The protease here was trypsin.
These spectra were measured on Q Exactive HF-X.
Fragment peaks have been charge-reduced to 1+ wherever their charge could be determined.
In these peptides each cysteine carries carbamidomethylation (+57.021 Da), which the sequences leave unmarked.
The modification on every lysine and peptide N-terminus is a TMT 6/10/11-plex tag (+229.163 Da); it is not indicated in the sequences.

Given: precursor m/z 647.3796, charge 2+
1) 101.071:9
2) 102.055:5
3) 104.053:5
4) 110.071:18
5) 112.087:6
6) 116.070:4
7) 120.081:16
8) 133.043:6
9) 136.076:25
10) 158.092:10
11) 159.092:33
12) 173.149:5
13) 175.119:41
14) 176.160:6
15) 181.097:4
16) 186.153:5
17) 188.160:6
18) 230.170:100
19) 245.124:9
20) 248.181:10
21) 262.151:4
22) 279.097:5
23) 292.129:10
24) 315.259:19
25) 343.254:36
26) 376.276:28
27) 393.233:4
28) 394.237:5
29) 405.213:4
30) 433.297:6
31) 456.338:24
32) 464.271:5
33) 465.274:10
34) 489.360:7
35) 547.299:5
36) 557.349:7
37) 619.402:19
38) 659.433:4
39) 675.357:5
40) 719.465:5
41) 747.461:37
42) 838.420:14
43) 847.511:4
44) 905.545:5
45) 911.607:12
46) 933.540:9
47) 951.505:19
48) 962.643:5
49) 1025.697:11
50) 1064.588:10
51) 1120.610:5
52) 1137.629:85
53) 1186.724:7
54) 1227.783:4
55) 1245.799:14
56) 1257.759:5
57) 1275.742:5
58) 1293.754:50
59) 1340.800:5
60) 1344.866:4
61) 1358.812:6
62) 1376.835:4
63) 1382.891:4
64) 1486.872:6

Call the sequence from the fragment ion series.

The precursor's neutral mass is 1292.745 Da, given m/z 647.3796 and charge 2+.

y-ion series, C-terminus onward, starting at 19.018 (water plus a proton):
y1 175.119: +156.101 = R
y2 262.151: +87.032 = S
y4 547.299: +285.148 = maybe E + R, or V + W; order not shown
y5 675.357: +128.058 = Q
y6 838.420: +163.063 = Y
y7 951.505: +113.085 = L/I
From the final y ion to the whole peptide (MH+): 342.25 = L/I with the terminal +229.16

b series from the N-terminal end, starting value H+ (1.007):
b1 343.254: +342.247 = L/I with the terminal +229.16
b2 456.338: +113.084 = L/I
b3 619.402: +163.064 = Y
b4 747.461: +128.059 = Q
b5 933.540: +186.079 = W
Between the last b ion and the whole peptide (MH+ - H2O): 342.20 = a gap that this step does not resolve

Given the precursor mass, the b ion at 933.540 and the y ion at 262.151 break bonds that are 99.07 apart: V

With a calculated mass of 1292.744 Da, LIYQWVSR is the matched peptide. The masses do not tell L from I, so that choice is not read from the ladders.

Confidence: 99%
Assignments: 175.119 is y1; 262.151 is y2; 547.299 is y4; 675.357 is y5; 838.420 is y6; 951.505 is y7; 343.254 is b1; 456.338 is b2; 619.402 is b3; 747.461 is b4; 933.540 is b5; 158.092 is y1-NH3; 245.124 is y2-NH3; 315.259 is a1; 719.465 is a4; 905.545 is a5; 1293.754 is prec; 405.213 is int. IYQ; 101.071 is imm. Q; 112.087 is imm. R-NH3; 136.076 is imm. Y; 159.092 is imm. W; 230.170 is tag ion